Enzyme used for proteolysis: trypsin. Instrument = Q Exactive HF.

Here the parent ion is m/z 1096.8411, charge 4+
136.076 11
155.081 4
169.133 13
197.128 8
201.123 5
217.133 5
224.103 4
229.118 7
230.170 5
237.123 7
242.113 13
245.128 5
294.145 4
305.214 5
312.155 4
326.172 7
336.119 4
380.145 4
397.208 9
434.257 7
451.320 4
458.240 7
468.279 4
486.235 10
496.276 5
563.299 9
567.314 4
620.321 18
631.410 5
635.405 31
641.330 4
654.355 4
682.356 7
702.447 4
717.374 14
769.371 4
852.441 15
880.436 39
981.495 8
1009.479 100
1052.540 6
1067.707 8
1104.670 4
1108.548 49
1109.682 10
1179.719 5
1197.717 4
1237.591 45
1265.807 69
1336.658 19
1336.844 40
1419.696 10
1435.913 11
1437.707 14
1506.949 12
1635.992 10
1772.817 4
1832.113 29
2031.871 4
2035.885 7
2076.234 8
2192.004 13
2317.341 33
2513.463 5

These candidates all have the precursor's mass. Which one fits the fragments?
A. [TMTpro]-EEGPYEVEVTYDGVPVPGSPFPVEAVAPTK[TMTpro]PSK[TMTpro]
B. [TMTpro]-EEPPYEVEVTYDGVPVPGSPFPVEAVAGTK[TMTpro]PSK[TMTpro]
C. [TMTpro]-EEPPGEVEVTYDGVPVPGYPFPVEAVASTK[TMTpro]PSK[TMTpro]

The peptide is [TMTpro]-EEGPYEVEVTYDGVPVPGSPFPVEAVAPTK[TMTpro]PSK[TMTpro] (A). Per candidate, the matched b and y ions number 23 for A, 5 for B and 5 for C.

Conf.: 0.99
Fragment assignments:
- y1, 451.32
- y3, 635.41
- y4, 1067.71
- y6, 1265.81
- y7, 1336.84
- y8, 1435.91
- y9, 1506.95
- y10, 1635.99
- y12, 1832.11
- y14, 2076.23
- y17, 2317.34
- y19, 2513.46
- b1, 434.26
- b2, 563.30
- b3, 620.32
- b4, 717.37
- b5, 880.44
- b6, 1009.48
- b7, 1108.55
- b8, 1237.59
- b9, 1336.66
- b10, 1437.71
- b13, 1772.82
- b10-H2O, 1419.70
- a5, 852.44
- internal GP, 155.08
- internal VP-CO, 169.13
- internal VP, 197.13
- internal VT, 201.12
- internal PF-CO, 217.13
- internal PGS-H2O, 224.10
- internal EV, 229.12
- internal PGS, 242.11
- internal PF, 245.13
- internal PVE, 326.17
- internal YDG, 336.12
- internal TYD, 380.15
- internal PVEA, 397.21
- internal PGSPF, 486.24
- internal PVEAV, 496.28
- internal PVEAVA, 567.31
- internal PTK[TMTpro], 631.41
- internal PFPVEA, 641.33
- internal APTK[TMTpro], 702.45
- imm Y, 136.08
- whole tag, 305.21